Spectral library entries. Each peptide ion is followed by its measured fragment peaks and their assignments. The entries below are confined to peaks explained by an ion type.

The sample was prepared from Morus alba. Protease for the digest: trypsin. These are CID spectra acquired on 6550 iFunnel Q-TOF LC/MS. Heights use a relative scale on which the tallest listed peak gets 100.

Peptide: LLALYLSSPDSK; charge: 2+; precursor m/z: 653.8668
70.064	21	Imm-P
86.095	100	Imm-L/I
199.177	51	a2+
227.174	92	b2+
298.205	20	b3+
411.293	20	b4+
439.709	21	y8-H2O++
446.216	34	y4+
461.276	22	LALY internal
515.245	17	y5-H2O+
533.255	25	y5+
574.360	17	b5+
620.281	59	y6+
733.378	32	y7+
896.433	21	y8+
Probability: 99%

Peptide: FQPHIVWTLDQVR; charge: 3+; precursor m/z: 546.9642
72.081	28	Imm-V
74.060	20	Imm-T
86.095	100	Imm-L/I
120.080	55	Imm-F
175.118	29	y1+
235.118	20	PH internal
259.107	33	b2-NH3+
276.131	25	b2+
402.250	20	y3+
459.249	15	y7++
517.271	46	y4+
630.355	55	y5+
682.383	22	y11++
682.880	28	y11++ 13C
731.403	22	y6+
746.411	27	y12++
917.495	22	y7+
Probability: 99%

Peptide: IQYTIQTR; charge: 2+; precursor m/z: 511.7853
86.095	100	Imm-L/I
175.116	18	y1+
214.152	20	a2+
225.120	12	b2-NH3+
242.151	75	b2+
404.223	22	y3+
405.217	12	b3+
446.238	12	y7-H2O++
455.238	12	y7++
600.337	9	y5-H2O+
781.419	82	y6+
Probability: 95%